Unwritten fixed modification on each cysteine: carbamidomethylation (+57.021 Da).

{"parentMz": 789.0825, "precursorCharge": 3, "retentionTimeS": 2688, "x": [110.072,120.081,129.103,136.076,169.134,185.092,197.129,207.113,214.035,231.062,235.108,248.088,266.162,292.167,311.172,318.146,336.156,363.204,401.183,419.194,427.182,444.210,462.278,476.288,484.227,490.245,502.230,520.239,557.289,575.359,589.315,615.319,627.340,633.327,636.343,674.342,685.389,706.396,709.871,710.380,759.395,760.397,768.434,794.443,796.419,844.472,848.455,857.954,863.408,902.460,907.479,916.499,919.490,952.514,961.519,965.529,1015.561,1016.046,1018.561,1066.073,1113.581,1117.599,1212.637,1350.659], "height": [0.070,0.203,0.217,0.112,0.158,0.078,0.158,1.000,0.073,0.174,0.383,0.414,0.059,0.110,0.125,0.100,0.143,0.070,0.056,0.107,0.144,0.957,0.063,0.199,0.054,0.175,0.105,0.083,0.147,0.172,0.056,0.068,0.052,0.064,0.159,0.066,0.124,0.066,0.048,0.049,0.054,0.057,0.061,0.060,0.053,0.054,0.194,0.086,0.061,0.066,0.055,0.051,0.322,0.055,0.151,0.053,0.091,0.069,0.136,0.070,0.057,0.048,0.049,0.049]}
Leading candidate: SFTTTIHKVNSMVAYKIPVND
Conf.: 99%
Also possible: none
Chemical formula: C106H169N27O32S; Calculated mass: 2364.2148 Da; Explained intensity: 74%; Protein match: Mitotic spindle assembly checkpoint protein MAD2A (MAD2L1, Q13257); Protein's organism: Homo sapiens; Stretches of unproven order: S1-F2, T4-I6, H7-K8, N10-M12, P18-V19, N20-D21
Fragment matches:
imm. H 110.072
imm. F 120.081
imm. Y 136.076
int PV-CO 169.134
int PV 197.129
a2 207.113
y2-NH3 231.062
b2 235.108
y2 248.088
int HK 266.162
int YK 292.167
int PVN 311.172
b3-H2O 318.146
b3 336.156
int AYK 363.204
b4-H2O 419.194
y4-NH3 427.182
y4 444.210
int AYKI 476.288
b5-H2O 520.239
y5 557.289
b6-H2O 633.327
b12++ 674.342
y6 685.389
b14++ 759.395
y7 848.455
y15++ 857.954
y8-NH3 902.460
b8 916.499
y8 919.490
b17-H2O++ 952.514
b17++ 961.519
b9 1015.561
y9 1018.561
y19++ 1066.073

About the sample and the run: This one is from Homo sapiens. Precursors were fragmented using HCD.